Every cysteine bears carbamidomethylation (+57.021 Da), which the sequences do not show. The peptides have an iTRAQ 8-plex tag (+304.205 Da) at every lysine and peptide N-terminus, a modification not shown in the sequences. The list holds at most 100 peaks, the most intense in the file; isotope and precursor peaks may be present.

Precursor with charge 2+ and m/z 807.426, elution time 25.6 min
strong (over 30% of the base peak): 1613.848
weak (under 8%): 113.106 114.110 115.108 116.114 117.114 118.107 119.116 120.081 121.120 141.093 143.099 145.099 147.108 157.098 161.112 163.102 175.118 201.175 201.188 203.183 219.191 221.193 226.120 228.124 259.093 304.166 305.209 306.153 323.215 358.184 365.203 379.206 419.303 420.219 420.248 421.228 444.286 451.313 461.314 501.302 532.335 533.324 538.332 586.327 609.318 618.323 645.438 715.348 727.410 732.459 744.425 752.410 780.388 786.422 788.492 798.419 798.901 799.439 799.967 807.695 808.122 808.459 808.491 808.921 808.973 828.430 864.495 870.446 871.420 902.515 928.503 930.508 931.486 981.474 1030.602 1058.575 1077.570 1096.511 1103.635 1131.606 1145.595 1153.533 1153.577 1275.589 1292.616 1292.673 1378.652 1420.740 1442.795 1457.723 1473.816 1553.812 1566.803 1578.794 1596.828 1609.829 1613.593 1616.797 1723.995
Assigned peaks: 175.118 y1 +R; 379.206 y3 +FG; 1096.511 y9; 1153.533 y10 +G; 461.314 b1 +R; 744.425 b4 +GPE; 930.508 b5 +W; 1077.570 b6 +F; 618.323 b8 2+ +AS; 501.302 b2-NH3; 609.318 b8-H2O 2+; 798.419 prec-H2O 2+; 798.901 prec-NH3 2+; 305.209 cleaved tag; 113.106 reporter; 114.110 reporter; 115.108 reporter; 116.114 reporter; 117.114 reporter; 118.107 reporter; 119.116 reporter; 121.120 reporter
Matches: {"RGPEWFASFGR": "highly likely"}
Modified residues: only the fixed ones
Monoisotopic mass: 1612.8417 Da
Share of listed intensity explained: 16%
From protein: NADH dehydrogenase [ubiquinone] flavoprotein 1, mitochondrial (DS421_19g659390, A0A6B9VDM5)
Location: 277-287
Taxon: Arachis hypogaea
Precursor neutral mass: 1612.837 Da

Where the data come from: Origin (species): Arachis hypogaea. Sample details: run type: fraction series; material: shell; extract: high-pH reversed-phase peptide fraction; itraq channels: mixed treatment conditions. Proteolysis was carried out with trypsin. MS used: TripleTOF 5600.